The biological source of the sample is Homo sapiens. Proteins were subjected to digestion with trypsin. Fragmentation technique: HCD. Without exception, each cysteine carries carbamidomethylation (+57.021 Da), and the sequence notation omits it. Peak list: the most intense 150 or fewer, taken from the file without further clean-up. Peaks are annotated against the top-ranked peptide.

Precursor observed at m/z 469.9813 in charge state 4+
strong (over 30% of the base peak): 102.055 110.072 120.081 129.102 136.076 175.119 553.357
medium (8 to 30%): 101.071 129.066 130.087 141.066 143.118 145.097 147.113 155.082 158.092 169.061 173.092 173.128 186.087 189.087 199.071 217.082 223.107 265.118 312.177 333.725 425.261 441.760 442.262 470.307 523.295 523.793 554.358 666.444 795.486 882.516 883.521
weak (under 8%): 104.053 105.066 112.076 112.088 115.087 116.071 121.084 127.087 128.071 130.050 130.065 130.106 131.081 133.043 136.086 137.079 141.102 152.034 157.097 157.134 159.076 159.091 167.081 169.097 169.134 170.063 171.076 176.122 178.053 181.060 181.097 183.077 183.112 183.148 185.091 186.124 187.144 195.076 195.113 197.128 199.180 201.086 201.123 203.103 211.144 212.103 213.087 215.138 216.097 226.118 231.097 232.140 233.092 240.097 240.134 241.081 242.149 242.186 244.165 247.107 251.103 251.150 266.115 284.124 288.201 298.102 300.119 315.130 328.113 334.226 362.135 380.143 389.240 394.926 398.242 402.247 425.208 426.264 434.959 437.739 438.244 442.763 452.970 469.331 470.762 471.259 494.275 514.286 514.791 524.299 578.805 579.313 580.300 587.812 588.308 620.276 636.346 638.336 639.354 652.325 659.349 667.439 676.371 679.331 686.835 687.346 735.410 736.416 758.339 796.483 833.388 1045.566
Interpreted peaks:
ion	m/z
y1+ +R	175.119
y2+ +H	312.177
y3+ +I	425.261
y4+ +K	553.357
y5+ +I	666.444
y5++	333.725
y6+ +E	795.486
y6++	398.242
y7+ +S	882.516
y7++	441.760
y8+ +Y	1045.566
y8++	523.295
y9++ +E	587.812
y10++ +T	638.336
b2+ +GQ	186.087
b3+ +E	315.130
y6-H2O++	389.240
y8-H2O++	514.286
y9-H2O++	578.805
y11-NH3++	687.346
b2-NH3+	169.061
b3-NH3+	298.102
a2+	158.092
internal-EYS-H2O	362.135
internal-EYS	380.143
imm(Q)	101.071
imm(E)	102.055
imm(H)	110.072
imm(R-NH3)	112.088
imm(Y)	136.076
imm(Y) 13C	137.079
b2-NH3+ 13C	170.063
y1+ 13C	176.122
y5++ 13C	334.226
y3+ 13C	426.264
y7++ 13C	442.262
y7++ 13C2	442.763
y8-H2O++ 13C	514.791
y8++ 13C	523.793
y8++ 13C2	524.299
y4+ 13C	554.358
y9++ 13C	588.308
y6+ 13C	796.483
y7+ 13C	883.521
Suggested sequence: GQEATDTEYSEIKIHR (confidence 0.99)
Precursor error: -0.1 ppm
Cleavages seen: 12 of 15
Taxon: Homo sapiens